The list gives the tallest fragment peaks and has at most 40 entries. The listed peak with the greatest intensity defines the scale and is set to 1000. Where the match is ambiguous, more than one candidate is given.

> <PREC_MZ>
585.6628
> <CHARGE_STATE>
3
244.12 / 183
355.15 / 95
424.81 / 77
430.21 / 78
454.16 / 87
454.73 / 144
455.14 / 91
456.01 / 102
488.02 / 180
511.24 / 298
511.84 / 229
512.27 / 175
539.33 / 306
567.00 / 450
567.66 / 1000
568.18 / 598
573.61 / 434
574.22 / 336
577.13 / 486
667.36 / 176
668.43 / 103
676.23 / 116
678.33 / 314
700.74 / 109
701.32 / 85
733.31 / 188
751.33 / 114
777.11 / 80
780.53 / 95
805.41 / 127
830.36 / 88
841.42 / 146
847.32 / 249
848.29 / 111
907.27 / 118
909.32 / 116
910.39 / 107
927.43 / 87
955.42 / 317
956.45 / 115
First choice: KLLALQLQNGSNDNVK (confidence 0.99)
PTMs: none | Formula: C75H131N23O25 | Backbone bonds with an ion: 7 of 15 | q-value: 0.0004 | Taxon: Saccharomyces cerevisiae | Measured neutral mass: 1753.967 Da
Ions assigned: 355.15 b3, 454.73 b8 2+, 488.02 y9 2+, 511.84 b9 2+, 539.33 b5, 667.36 b6, 676.23 y6, 700.74 y13 2+, 733.31 y7, 780.53 b7, 847.32 y8, 848.29 y8 M+1

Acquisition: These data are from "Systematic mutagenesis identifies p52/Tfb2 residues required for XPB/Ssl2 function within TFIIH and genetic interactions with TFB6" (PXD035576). This sample is of Saccharomyces cerevisiae origin. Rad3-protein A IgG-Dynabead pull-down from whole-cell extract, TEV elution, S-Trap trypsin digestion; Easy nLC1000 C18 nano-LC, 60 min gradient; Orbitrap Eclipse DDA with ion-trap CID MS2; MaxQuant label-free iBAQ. Experimental condition: material: Rad3-protein A immunoprecipitate (TFIIH) from whole-cell extract; medium: CSM minus leucine; extract: IgG pull-down, TEV elution, trypsin digest. Digestion was done with trypsin. Instrument of acquisition: Orbitrap Eclipse. Low-resolution MS/MS; allow 0.5 m/z on fragment masses.